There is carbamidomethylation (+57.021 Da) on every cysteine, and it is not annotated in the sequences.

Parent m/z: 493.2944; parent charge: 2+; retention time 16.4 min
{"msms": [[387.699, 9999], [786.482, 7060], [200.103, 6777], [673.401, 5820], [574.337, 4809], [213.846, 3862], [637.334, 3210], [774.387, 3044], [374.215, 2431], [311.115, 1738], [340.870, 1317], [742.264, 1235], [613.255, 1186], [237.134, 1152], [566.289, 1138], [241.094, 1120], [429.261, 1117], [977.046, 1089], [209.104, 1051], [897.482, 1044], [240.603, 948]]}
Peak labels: [(374.22, "y3 +AQR"), (574.34, "y4 +K(lac)"), (673.40, "y5 +V"), (786.48, "y6 +L"), (200.10, "b2 +AQ")]
Best match: AQLVK(lac)AQR
Est. probability: 0.90
Mods: lactylation on K5
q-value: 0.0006

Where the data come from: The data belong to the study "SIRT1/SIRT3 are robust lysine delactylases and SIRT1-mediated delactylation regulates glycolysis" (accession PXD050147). The sample derives from Homo sapiens. Conditions of this sample: strain: HepG2; material: cells; health: hepatoblastoma; genotype: SIRT1 knockout; extract: lysine lactylation peptide enrichment (pan anti-Kla). Protease: trypsin. Instrument: Q Exactive HF, HCD.